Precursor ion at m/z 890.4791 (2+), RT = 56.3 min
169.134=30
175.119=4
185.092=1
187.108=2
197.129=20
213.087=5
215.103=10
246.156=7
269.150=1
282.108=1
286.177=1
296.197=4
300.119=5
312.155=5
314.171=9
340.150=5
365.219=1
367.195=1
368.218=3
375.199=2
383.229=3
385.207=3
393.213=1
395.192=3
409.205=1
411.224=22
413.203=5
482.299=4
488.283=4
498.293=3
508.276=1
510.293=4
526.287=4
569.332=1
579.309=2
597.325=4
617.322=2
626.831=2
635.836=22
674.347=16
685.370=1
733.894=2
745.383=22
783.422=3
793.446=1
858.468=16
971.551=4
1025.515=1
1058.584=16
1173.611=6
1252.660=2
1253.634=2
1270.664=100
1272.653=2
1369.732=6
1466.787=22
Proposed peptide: VDVPVPDSLLAGEIEAR
Conf.: confident
Modifications: none; Elemental formula: C78H130N20O27; Calculated monoisotopic mass: 1778.9414 Da; Precursor mass error: +1.2 ppm; Matched intensity: 93%; Bonds covered: 15 of 16; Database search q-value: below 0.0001; Species: Frankia alni
Fragment ions: y1 (175.12) | y2 (246.16) | y3 (375.20) | y4 (488.28) | y5 (617.32) | y6 (674.35) | y7 (745.38) | y8 (858.47) | y9 (971.55) | y10 (1058.58) | y11 (1173.61) | y12 (1270.66) | y12 2+ (635.84) | y13 (1369.73) | y13 2+ (685.37) | y14 (1466.79) | y14 2+ (733.89) | b2 (215.10) | b3 (314.17) | b4 (411.22) | b5 (510.29) | y12-H2O (1252.66) | y12-NH3 (1253.63) | y12-H2O 2+ (626.83) | b4-H2O (393.21) | a2 (187.11) | a3 (286.18) | a4 (383.23) | a5 (482.30) | int(VP-CO) (169.13) | int(PD-CO) (185.09) | int(VP) (197.13) | int(PD) (213.09) | int(PDS-H2O) (282.11) | int(VPV) (296.20) | int(PDS) (300.12) | int(DVP) (312.16) | int(PVPD) (409.21) | int(PDSL) (413.20) | int(PDSLL) (526.29) | int(PDSLLA) (597.33)

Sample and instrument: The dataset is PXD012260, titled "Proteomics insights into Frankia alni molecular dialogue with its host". Material from Frankia alni ACN14a was analysed. The peptides come from proteins digested with trypsin. Instrument used: Q Exactive.